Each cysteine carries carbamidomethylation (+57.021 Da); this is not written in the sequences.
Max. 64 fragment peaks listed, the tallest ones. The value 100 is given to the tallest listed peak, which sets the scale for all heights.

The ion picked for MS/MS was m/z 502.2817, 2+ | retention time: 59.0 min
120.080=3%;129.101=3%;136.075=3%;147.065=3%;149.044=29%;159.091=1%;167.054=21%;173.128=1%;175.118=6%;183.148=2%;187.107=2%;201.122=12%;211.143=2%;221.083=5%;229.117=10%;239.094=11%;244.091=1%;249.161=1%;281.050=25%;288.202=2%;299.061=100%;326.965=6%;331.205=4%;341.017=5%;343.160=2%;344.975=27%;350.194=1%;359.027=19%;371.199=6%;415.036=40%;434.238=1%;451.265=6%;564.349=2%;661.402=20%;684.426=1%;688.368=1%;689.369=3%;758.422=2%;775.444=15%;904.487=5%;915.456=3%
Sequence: VENPIYLR, confident
Mods: none; Calculated monoisotopic mass: 1002.5498 Da; Stretches of unproven order: none
Ion assignments: immonium Y 136.075, y(1) 175.118, a(2) 201.122, b(2) 229.117, y(2) 288.202, y(5)^2 331.205, b(3) 343.160, y(3)-17 434.238, y(3) 451.265, y(4) 564.349, y(5) 661.402, y(6)-17 758.422, y(6) 775.444, y(7) 904.487

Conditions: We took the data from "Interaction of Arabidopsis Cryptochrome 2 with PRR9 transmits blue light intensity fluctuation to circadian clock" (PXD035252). Source species: Arabidopsis thaliana. Conditions of this sample: genotype: PRR9:PRR9-GFP transgenic; material: seedlings; treatment: blue light 40 µmol m-2 s-1; time: 5 h blue light from ZT0 (ZT5); medium: MS medium with 3% sucrose; extract: GFP-Trap immunoprecipitation of PRR9-GFP, on-bead trypsin digest. The digest was prepared with trypsin. Spectra were acquired by HCD fragmentation; the instrument was Orbitrap Fusion Lumos.